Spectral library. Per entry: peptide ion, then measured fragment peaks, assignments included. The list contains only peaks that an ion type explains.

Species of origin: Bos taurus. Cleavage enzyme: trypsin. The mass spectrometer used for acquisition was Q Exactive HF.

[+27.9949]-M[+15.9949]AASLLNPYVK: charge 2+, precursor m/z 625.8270
129.10(23) <y1-H2O>
136.08(49) <imm. Y>
147.11(44) <y1>
176.04(65) <b1>
219.08(16) <a2>
247.08(100) <b2>
318.11(37) <b3>
387.13(30) <b4-H2O>
506.29(51) <y4>
620.34(26) <y5>
733.42(25) <y6>
933.53(43) <y8>
How sure: very likely, 90%

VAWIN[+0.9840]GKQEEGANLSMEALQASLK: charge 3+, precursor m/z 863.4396
185.13(11) <int AL>
200.10(8) <int QA>
200.14(10) <int NL-CO>
201.12(10) <y4-NH3 2+>
228.13(9) <int NL>
347.23(17) <y3>
357.19(67) <b3>
418.27(19) <y4>
442.28(9) <a4>
470.27(13) <b4>
546.33(19) <y5>
659.41(29) <y6>
730.45(41) <y7>
756.38(10) <b14 2+>
859.49(34) <y8>
990.53(42) <y9>
1002.52(10) <y19 2+>
1051.52(19) <y20-NH3 2+>
1060.02(23) <y20 2+>
1060.53(33) <y10-NH3>
1077.56(100) <y10>
1116.56(17) <y21 2+>
1156.56(11) <b10>
1190.65(11) <y11>
1284.60(10) <b12>
1432.73(9) <y14>
How sure: very likely, 90%

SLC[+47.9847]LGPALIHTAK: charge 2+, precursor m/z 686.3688
129.10(5) <y1-H2O>
130.09(6) <y1-NH3>
147.11(12) <y1>
155.08(5) <int GP>
169.10(3) <int PA>
171.11(3) <int LG>
173.13(34) <a2>
201.12(23) <b2>
218.15(4) <y2>
226.12(6) <int GPA>
301.19(4) <y3-H2O>
319.20(10) <y3>
339.20(5) <int LGPA>
352.12(46) <b3>
425.76(29) <y8 2+>
437.21(12) <a4>
438.25(7) <y4-H2O>
445.27(9) <y9-H2O 2+>
454.27(100) <y9 2+>
456.26(28) <y4>
465.20(4) <b4>
510.81(19) <y10 2+>
551.33(3) <y5-H2O>
569.34(27) <y5>
586.31(3) <y11 2+>
682.43(18) <y6>
753.46(11) <y7>
850.52(31) <y8>
889.52(7) <y9-H2O>
907.53(92) <y9>
1020.62(8) <y10>
1171.60(4) <y11>
How sure: very likely, 90%

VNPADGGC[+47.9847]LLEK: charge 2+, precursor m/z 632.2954
102.06(17) <imm. E>
129.10(32) <y1-H2O>
130.09(30) <y1-NH3>
141.10(12) <int PA-CO>
147.11(71) <y1>
169.10(40) <int PA>
186.12(19) <a2>
197.09(29) <b2-NH3>
214.12(85) <b2>
215.14(12) <int LE-CO>
243.13(18) <int LE>
258.14(51) <y2-H2O>
276.15(68) <y2>
283.14(8) <int NPA>
284.12(40) <int PAD>
311.17(7) <b3>
389.24(100) <y3>
398.17(15) <int NPAD>
502.32(29) <y4>
549.16(66) <int PADGGC[+47.9847]>
653.32(7) <y5>
1050.48(26) <y10>
How sure: very likely, 90%